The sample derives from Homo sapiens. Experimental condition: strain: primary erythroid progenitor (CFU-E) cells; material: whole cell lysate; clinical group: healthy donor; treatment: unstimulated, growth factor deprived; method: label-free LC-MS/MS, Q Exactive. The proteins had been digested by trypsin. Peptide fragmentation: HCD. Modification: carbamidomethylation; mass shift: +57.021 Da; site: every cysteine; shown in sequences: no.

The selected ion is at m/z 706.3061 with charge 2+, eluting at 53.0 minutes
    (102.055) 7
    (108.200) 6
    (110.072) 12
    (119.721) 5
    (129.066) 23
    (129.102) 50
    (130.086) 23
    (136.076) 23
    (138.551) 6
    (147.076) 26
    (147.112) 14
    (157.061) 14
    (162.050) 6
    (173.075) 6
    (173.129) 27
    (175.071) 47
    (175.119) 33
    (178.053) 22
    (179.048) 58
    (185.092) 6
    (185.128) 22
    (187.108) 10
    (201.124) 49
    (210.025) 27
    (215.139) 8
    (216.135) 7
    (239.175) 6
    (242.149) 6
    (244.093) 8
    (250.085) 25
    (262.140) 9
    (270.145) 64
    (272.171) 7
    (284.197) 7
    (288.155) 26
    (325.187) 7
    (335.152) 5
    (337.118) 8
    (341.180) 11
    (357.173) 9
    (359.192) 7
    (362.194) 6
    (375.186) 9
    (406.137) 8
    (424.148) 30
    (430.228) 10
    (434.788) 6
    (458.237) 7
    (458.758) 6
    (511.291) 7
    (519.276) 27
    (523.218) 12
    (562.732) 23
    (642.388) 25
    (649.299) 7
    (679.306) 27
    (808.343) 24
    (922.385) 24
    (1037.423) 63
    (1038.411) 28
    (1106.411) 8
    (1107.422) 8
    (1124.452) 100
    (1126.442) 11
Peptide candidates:
1. SSLSN[Deamidated]NECGSLDK | highly likely
2. SSLSNN[Deamidated]ECGSLDK | less likely
Molecular formula: C54H90N16O26S; Calculated mass: 1410.5933 Da; Protein: Telomere-associated protein RIF1 (RIF1, Q5UIP0)
Peak labels for the leading candidate:
mz,ion
102.055,imm E
129.102,y1-H2O
130.086,y1-NH3
147.076,a2
147.112,y1
157.061,b2-H2O
173.129,internal SL-CO
175.071,b2
201.124,internal SL
244.093,internal NE
262.140,y2
270.145,b3-H2O
288.155,b3
357.173,b4-H2O
375.186,b4
519.276,y5
562.732,y10²⁺
679.306,y6
808.343,y7
922.385,y8
1037.423,y9
1107.422,y10-NH3
1124.452,y10